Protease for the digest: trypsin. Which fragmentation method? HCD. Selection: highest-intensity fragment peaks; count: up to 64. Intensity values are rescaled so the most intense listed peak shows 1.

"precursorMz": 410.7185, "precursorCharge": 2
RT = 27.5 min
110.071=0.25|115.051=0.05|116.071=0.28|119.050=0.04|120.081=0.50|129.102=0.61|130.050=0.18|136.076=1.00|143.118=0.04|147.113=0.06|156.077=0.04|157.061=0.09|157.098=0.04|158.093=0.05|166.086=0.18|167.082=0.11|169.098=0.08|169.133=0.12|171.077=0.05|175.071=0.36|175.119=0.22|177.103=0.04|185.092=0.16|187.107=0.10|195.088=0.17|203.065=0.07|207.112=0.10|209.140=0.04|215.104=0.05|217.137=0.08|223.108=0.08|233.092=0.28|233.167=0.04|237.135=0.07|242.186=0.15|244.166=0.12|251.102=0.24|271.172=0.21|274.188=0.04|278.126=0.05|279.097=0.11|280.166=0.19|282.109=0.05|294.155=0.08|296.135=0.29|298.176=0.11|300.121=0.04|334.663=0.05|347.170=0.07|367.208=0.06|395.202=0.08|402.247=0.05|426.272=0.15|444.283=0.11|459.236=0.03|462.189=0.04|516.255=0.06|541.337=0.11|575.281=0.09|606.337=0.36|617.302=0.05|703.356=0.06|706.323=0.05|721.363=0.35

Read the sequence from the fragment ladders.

The precursor m/z of 410.7185 at charge 2+ translates to a neutral mass of 819.422 Da.

y ladder, starting at 19.018 for water plus a proton, read from the C-terminus:
y1 175.119: +156.101 = R
y2 274.188: +99.069 = V
y3 402.247: +128.059 = Q
y5 606.337: +204.090 = a gap consistent with F + G
y6 721.363: +115.026 = D
Mass difference, last y ion to MH+: 99.07 = V

These singly charged ions give only part of the sequence: VD<204.090>QVR.

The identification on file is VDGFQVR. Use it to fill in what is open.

204.090 Da is GF, whose residues add up to 204.090.
The peptide's calculated mass is 819.424 Da.

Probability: 0.98
Peak assignments: y_1 (175.119); y_2 (274.188); y_3 (402.247); y_5 (606.337); y_6 (721.363); b_2 (215.104); y_1-NH3 (158.093); y_6-H2O (703.356); a_2 (187.107); F immonium (120.081)